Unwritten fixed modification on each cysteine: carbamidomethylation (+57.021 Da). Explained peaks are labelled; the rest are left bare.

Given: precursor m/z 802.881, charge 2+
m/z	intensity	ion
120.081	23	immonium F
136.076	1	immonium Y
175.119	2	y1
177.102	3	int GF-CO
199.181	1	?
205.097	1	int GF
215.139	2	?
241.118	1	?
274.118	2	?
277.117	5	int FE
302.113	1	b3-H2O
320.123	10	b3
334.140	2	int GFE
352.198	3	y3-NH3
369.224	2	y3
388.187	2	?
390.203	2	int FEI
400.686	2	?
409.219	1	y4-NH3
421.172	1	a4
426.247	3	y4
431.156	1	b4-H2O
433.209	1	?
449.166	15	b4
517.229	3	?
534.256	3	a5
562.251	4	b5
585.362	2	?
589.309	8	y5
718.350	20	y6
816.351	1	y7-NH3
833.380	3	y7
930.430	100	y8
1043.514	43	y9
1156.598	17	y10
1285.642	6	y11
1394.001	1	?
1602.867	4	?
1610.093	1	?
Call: DGFEILPDEYGPPR 0.99
Modified residues: none
Intensity explained: 93%
Cleavages seen: 10 of 13
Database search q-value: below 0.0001
From protein: Titin (A0A5K4F423)
Taxon: Schistosoma mansoni
Observed mass: 1603.747 Da

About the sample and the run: The sample was taken from Schistosoma mansoni. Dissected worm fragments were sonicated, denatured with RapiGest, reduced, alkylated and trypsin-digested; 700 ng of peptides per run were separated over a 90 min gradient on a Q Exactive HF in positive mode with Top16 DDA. Conditions of this sample: material: esophageal fragment of adult worm; time: adult, 45 days after mouse infection. Enzyme used for proteolysis: trypsin. Which instrument? Q Exactive HF.